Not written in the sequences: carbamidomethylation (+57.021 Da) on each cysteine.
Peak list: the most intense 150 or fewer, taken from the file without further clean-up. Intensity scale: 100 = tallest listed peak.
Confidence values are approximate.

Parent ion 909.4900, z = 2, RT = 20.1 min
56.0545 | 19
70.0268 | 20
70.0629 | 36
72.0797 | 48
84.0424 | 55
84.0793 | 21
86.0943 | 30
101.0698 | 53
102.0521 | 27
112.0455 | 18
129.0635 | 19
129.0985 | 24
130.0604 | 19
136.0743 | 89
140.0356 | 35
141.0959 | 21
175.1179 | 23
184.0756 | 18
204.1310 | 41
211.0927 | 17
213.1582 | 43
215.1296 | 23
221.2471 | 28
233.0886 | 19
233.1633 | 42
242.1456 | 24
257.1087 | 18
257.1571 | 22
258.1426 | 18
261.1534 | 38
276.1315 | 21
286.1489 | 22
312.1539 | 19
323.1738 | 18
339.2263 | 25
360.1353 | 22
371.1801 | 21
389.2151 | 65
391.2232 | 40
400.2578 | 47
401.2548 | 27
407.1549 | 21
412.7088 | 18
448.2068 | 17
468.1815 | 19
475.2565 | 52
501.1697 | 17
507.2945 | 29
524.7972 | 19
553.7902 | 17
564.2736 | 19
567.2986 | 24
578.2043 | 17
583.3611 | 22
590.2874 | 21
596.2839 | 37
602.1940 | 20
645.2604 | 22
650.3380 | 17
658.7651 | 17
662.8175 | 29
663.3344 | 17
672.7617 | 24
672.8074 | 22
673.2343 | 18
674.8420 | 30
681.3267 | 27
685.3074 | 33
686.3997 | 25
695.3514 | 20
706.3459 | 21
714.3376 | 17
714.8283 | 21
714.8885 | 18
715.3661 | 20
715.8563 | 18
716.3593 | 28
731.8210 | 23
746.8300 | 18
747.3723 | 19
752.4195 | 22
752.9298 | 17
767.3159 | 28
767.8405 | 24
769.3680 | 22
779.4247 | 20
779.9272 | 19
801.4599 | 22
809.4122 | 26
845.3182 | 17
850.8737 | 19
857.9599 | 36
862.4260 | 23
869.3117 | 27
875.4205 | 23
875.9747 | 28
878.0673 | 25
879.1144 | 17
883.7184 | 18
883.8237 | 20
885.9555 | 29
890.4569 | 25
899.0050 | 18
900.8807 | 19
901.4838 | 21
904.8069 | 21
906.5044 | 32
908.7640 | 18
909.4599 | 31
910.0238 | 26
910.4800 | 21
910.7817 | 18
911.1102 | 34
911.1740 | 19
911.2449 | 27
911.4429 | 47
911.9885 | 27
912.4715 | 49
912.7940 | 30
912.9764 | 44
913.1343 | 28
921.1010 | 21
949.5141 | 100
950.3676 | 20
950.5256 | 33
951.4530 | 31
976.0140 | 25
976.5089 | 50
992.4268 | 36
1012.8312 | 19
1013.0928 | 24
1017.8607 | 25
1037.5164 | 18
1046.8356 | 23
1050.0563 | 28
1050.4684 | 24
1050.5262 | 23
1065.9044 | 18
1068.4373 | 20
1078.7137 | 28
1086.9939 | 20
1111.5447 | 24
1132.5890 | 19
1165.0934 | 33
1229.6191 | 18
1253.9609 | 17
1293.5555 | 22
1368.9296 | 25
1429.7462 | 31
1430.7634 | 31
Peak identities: 70.06 (Imm-P); 72.08 (Imm-V); 84.04 (Imm-E-H2O); 84.08 (Imm-K-NH3); 86.09 (Imm-L/I); 101.07 (Imm-Q); 204.13 (y2); 233.16 (a2); 261.15 (b2); 389.22 (b3); 400.26 (y4); 686.40 (b6); 715.37 (y7-NH3); 779.42 (y15++); 779.93 (y15++ isotope); 890.46 (y9); 1132.59 (y11); 1429.75 (y14)
Top hit: LFQPSIELASQGFPVGK 0.90
Modifications: none | Molecular formula: C85H132N20O24 | Theoretical neutral mass: 1816.9723 Da | Precursor mass error: -3.8 ppm | Intensity explained: 16% | Cleavages seen: 6 of 16 | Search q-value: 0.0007

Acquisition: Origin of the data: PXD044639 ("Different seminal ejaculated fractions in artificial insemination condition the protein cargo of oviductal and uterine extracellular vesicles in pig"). Species: Sus scrofa domesticus. Enzymatic digestion was performed using trypsin. Note that fragmentation was by CID.